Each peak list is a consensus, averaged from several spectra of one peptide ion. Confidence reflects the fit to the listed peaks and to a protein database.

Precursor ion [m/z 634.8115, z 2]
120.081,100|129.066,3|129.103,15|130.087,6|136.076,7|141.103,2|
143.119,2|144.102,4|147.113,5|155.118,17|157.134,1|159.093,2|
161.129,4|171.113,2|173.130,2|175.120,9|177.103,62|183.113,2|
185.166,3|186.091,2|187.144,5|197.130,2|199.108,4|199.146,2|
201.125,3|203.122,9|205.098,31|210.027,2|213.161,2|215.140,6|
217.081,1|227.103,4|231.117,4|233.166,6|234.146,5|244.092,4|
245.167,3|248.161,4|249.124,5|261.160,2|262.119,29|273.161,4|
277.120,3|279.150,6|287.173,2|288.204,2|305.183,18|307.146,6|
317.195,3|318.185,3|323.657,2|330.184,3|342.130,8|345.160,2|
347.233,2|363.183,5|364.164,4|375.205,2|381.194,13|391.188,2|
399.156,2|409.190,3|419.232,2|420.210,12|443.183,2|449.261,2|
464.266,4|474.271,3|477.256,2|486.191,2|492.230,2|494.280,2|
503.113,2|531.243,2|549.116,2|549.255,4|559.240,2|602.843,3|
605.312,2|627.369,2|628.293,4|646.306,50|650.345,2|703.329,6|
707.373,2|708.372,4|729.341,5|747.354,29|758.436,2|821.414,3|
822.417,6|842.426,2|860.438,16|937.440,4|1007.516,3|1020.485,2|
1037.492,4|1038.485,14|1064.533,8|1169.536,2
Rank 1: GFGFITPEDGS(me)K
Reliability: 99%
Other candidates: none in contention
Theoretical neutral mass: 1267.6085 Da
Explained intensity: 68%
Source protein: Cold shock-like protein CspE (cspE, P0A972)
Organism: Escherichia coli
Stretches of unproven order: G1-F2
Identified fragments:
- y1+, 147.113
- y2+, 248.161
- y3+, 305.183
- y4+, 420.210
- y5+, 549.255
- y6+, 646.306
- y6++, 323.657
- y7+, 747.354
- y8+, 860.438
- y9+, 1007.516
- y10+, 1064.533
- b2+, 205.098
- b3+, 262.119
- b4+, 409.190
- y1-H2O+, 129.103
- y1-NH3+, 130.087
- y3-H2O+, 287.173
- y5-H2O+, 531.243
- y6-H2O+, 628.293
- y7-H2O+, 729.341
- y8-H2O+, 842.426
- b6-H2O+, 605.312
- a2+, 177.103
- a4+, 381.194
- internal-TP-CO, 171.113
- internal-IT-CO, 187.144
- internal-IT-H2O, 197.130
- internal-TP, 199.108
- internal-IT, 215.140
- internal-PE, 227.103
- internal-FI-CO, 233.166
- internal-FI, 261.160
- internal-GFI, 318.185
- internal-PED, 342.130
- internal-PEDG, 399.156
- internal-GFIT, 419.232
- internal-TPED, 443.183
- immonium F, 120.081

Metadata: Organism of origin: Escherichia coli. Fragmentation used: HCD.